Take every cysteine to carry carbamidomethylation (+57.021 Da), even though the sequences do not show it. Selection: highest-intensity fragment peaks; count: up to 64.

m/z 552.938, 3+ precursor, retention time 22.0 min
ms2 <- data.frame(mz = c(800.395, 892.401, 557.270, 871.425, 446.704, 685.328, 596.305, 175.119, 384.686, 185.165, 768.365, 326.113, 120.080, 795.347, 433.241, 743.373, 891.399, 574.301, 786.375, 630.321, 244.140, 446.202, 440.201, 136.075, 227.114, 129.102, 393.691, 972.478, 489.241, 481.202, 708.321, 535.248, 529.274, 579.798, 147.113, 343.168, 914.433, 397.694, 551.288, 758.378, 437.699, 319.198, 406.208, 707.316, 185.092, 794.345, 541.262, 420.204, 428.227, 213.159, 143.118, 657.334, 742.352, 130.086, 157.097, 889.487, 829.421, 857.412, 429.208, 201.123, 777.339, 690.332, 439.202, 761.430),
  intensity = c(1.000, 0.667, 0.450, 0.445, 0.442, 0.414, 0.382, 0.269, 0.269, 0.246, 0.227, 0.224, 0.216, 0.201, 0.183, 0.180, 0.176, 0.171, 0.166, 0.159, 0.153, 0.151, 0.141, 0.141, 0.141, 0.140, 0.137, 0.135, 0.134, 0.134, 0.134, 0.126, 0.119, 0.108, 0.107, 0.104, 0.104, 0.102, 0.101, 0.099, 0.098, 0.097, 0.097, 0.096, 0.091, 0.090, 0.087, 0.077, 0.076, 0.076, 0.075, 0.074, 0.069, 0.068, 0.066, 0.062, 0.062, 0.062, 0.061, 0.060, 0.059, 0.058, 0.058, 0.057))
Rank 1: SRPSEQTAGFYNTAK (99%)
Molecular formula: C71H109N21O25
Bond coverage: 11 of 14
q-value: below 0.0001
Residues the ladder does not order: S1-R2, P3-S4, T13-A14
Assigned peaks: 120.080: F immonium, 129.102: y1-H2O+, 130.086: y1-NH3+, 136.075: Y immonium, 147.113: y1+, 157.097: PS-CO internal, 185.092: PS internal, 201.123: y2-NH3+, 227.114: b2-NH3+, 244.140: b2+, 319.198: y3+, 343.168: b6++, 384.686: b7-H2O++, 393.691: b7++, 420.204: b8-H2O++, 428.227: b4+, 429.208: b8++, 433.241: y4+, 529.274: a5+, 557.270: b5+, 596.305: y5+, 657.334: a6+, 685.328: b6+, 743.373: y6+, 758.378: a7+, 768.365: b7-H2O+, 786.375: b7+, 800.395: y7+, 829.421: a8+, 857.412: b8+, 871.425: y8+, 914.433: b9+, 972.478: y9+

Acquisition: In terms of species, the sample is from Lathyrus oleraceus. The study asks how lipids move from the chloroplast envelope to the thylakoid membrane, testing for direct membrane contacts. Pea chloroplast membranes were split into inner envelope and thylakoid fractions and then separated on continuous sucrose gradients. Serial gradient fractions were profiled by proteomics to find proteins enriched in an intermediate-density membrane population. The sample: material: chloroplast membrane fraction; extract: sucrose gradient membrane fraction, in-gel tryptic digest. Digestion was done with trypsin. The spectra were recorded on Orbitrap Eclipse.